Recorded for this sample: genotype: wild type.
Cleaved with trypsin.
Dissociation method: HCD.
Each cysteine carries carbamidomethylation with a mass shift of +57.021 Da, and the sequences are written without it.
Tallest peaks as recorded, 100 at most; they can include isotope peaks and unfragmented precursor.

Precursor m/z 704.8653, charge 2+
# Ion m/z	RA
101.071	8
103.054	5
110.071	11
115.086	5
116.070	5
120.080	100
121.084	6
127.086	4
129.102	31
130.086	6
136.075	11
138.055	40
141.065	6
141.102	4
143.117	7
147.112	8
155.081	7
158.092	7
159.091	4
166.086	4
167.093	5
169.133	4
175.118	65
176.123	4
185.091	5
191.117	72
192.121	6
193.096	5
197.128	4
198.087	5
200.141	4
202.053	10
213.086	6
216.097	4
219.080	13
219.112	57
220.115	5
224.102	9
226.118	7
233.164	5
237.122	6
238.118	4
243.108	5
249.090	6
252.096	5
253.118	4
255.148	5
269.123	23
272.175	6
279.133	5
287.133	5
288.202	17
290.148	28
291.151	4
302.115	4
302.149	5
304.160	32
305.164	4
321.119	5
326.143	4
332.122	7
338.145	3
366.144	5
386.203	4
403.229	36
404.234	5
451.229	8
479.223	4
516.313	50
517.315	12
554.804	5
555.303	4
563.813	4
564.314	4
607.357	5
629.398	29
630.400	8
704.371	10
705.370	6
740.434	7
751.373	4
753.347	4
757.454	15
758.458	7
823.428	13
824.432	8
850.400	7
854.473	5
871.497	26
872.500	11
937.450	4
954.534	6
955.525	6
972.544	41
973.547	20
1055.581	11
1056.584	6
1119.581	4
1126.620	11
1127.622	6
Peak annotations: Imm-Q at 101.071; Imm-F at 120.080; Imm-F isotope at 121.084; y1-17 at 158.092; y1 at 175.118; y1 isotope at 176.123; a2 at 191.117; a2 isotope at 192.121; int. TN-18 at 198.087; int. TN at 216.097; int. AM[Oxidation] at 219.080; b2 at 219.112; b2 isotope at 220.115; int. NQ at 243.108; int. M[Oxidation]T at 249.090; y2-17 at 287.133; b3 at 290.148; b3 isotope at 291.151; y2 at 304.160; y2 isotope at 305.164; y3-17 at 386.203; y3 at 403.229; y3 isotope at 404.234; y4 at 516.313; y4 isotope at 517.315; y5 at 629.398; y5 isotope at 630.400; y6-17 at 740.434; y6 at 757.454; y6 isotope at 758.458; y7-17 at 854.473; y7 at 871.497; y7 isotope at 872.500; y8-18 at 954.534; y8-17 at 955.525; y8 at 972.544; y8 isotope at 973.547; y9-64 at 1055.581; y9-64 isotope at 1056.584; y9 at 1119.581; y10-64 at 1126.620; y10-64 isotope at 1127.622
Candidates: {"AFAM[Oxidation]TNQILVER": "99%"}
Modifications: oxidation on M4 | Chemical formula: C61H101N17O19S | Calculated monoisotopic mass: 1407.7180 Da | Error: -1.4 ppm | Intensity explained: 64% | Bonds covered: 10 of 11 | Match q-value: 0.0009 | Neutral mass: 1407.716 Da